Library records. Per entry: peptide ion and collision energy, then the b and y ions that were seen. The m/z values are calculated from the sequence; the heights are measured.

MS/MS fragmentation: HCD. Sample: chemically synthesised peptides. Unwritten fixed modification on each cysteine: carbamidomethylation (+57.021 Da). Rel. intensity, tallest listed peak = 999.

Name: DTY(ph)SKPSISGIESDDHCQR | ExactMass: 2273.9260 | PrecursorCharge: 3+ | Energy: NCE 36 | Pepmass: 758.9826
m/z|Relative|label
175.119|310|y1
217.082|230|b2
300.637|260|y4^2+
303.178|100|y2
358.151|70|y5^2+
459.180|310|y7^2+
460.112|240|b3
463.208|310|y3
523.701|70|y8^2+
547.144|110|b4
600.267|999|y4
652.270|240|y11^2+
715.294|470|y5
800.855|589|y14^2+
830.321|280|y6
917.353|669|y7
1046.396|839|y8
1116.461|110|b10
1216.501|250|y10
1303.533|460|y11

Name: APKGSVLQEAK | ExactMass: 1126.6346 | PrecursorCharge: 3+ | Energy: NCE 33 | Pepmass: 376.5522
m/z|Relative|label
147.113|684|y1
169.097|119|b2
218.150|825|y2
297.192|87|b3
327.203|54|b7^2+
347.193|315|y3
354.214|109|b4
441.246|304|b5
475.251|489|y4
480.280|54|y9^2+
528.806|22|y10^2+
540.314|999|b6
588.335|369|y5
653.398|98|b7
831.457|130|y8
959.552|22|y9

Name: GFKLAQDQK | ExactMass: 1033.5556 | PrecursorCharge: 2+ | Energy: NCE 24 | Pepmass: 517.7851
m/z|Relative|label
147.113|829|y1
205.097|60|b2
275.171|380|y2
489.274|999|y8^2+
517.313|789|b5
760.399|260|b7
888.457|280|b8

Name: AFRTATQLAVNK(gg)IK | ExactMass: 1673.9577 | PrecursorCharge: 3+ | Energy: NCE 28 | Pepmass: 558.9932
m/z|Relative|label
147.113|100|y1
219.113|10|b2
260.197|100|y2
308.692|10|y4^2+
324.677|40|b6^2+
375.214|30|b3
388.706|280|b7^2+
393.745|40|y6^2+
445.248|290|b8^2+
450.287|50|y7^2+
476.262|30|b4
480.767|130|b9^2+
502.335|130|y3
547.299|120|b5
600.359|30|y10^2+
616.378|689|y4
648.346|170|b6
708.391|50|b12^2+
715.446|999|y5
728.933|20|y12^2+
776.405|849|b7
786.483|859|y6
802.468|40|y13^2+
889.489|230|b8
899.567|270|y7
960.526|290|b9
1059.595|50|b10

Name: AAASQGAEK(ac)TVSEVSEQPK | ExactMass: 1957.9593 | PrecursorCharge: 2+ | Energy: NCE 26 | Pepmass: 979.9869
m/z|Relative|label
143.081|100|b2
214.119|150|b3
244.166|629|y2
301.151|140|b4
372.224|160|y3
429.209|200|b5
486.231|140|b6
501.267|130|y4
557.268|130|b7
588.299|569|y5
686.310|200|b8
687.367|320|y6
816.410|210|y7
829.915|290|y15^2+
856.416|260|b9
873.431|290|y16^2+
903.442|919|y8
908.950|130|y17^2+
957.464|130|b10
1002.510|509|y9
1056.532|110|b11
1103.558|999|y10
1273.663|759|y11
1371.675|50|b14
1402.706|749|y12
1473.743|320|y13
1530.765|909|y14
1658.823|60|y15
1715.808|40|b17

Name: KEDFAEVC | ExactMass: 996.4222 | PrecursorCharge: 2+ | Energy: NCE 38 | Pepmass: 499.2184
m/z|Relative|label
179.048|999|y1
258.145|40|b2
278.117|80|y2
373.172|60|b3
520.240|30|b4
591.277|40|b5
720.320|60|b6

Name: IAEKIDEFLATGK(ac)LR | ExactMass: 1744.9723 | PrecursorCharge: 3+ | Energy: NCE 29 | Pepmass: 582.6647
m/z|Relative|label
175.119|60|y1
185.128|120|b2
288.203|60|y2
308.692|140|y5^2+
314.171|20|b3
344.211|30|y6^2+
400.213|40|b7^2+
442.266|40|b4
458.309|80|y3
473.748|90|b8^2+
515.330|679|y4
530.290|50|b9^2+
555.350|50|b5
565.808|10|b10^2+
616.378|909|y5
687.415|999|y6
716.912|10|y12^2+
781.433|50|y13^2+
799.420|270|b7
800.499|110|y7
816.951|50|y14^2+
946.488|719|b8
1059.572|120|b9
1130.609|40|b10

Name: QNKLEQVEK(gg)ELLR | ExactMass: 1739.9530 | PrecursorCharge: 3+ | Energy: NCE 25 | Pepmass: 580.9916
m/z|Relative|label
175.119|490|y1
243.109|110|b2
288.203|460|y2
307.169|30|b5^2+
371.204|320|b3
386.737|440|y5^2+
401.287|440|y3
420.732|190|b7^2+
451.259|480|y6^2+
484.288|100|b4
485.254|180|b8^2+
500.793|519|y7^2+
530.330|999|y4
564.822|180|y8^2+
606.323|200|b9^2+
613.330|240|b5
629.344|210|y9^2+
670.844|110|b10^2+
685.886|290|y10^2+
727.386|160|b11^2+
741.389|230|b6
749.933|509|y11^2+
772.468|889|y5
783.928|170|b12^2+
806.954|310|y12^2+
840.457|150|b7
901.510|989|y6
969.500|160|b8
1000.579|250|y7

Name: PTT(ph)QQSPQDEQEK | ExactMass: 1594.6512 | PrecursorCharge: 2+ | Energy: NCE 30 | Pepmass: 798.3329
m/z|Relative|label
147.113|130|y1
199.108|190|b2
276.155|150|y2
380.122|230|b3
404.214|120|y3
437.201|40|y7^2+
508.180|140|b4
533.257|300|y4
608.776|60|y10^2+
636.239|270|b5
648.284|170|y5
723.271|150|b6
776.342|70|y6
873.395|999|y7
948.382|30|b8
960.427|919|y8
1063.409|60|b9
1088.485|250|y9
1216.544|200|y10
1498.606|20|y12